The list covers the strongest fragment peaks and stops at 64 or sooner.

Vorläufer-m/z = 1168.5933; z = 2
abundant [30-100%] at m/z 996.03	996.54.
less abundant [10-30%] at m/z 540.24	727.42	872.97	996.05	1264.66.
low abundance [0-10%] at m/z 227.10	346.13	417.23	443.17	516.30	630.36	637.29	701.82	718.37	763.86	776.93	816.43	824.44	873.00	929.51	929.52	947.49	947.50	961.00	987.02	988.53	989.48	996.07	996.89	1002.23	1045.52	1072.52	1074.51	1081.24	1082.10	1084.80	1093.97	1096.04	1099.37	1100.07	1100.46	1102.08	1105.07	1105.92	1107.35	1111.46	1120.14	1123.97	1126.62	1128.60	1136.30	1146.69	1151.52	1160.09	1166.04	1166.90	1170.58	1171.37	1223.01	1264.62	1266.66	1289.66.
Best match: [+42.0106]-SSEPPPPPLQPPTHQTSVGLLD [highly likely, 90%]
Molecular formula: C104H162N26O35
Calculated mass: 2335.1696 Da
Precursor mass error: +1.1 ppm
Intensity explained: 52%
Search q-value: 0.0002
Taxon: Mus musculus
Measured neutral mass: 2335.172 Da
Stretches of unproven order: S1-E3, P7-Q10, T13-S17, G19-L20
Annotation: y4 417.23; y5 516.30; y12 1264.66; y18^2+ 947.50; y19^2+ 996.03; b3 346.13; b4 443.17; b5 540.24; b6 637.29; b10 1072.52; b12 1266.66; b20^2+ 1045.52; b21^2+ 1102.08; y19-H2O^2+ 987.02; precursor-NH3^2+ 1160.09; int. PPPPLQ 630.36; y19^2+ isotope 996.54

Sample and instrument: Material from Mus musculus was analysed. Sample details: material: liver; extract: endogenous peptide extract. A protease was not used on the sample before the peptides were measured. Mass spectrometer used: timsTOF HT.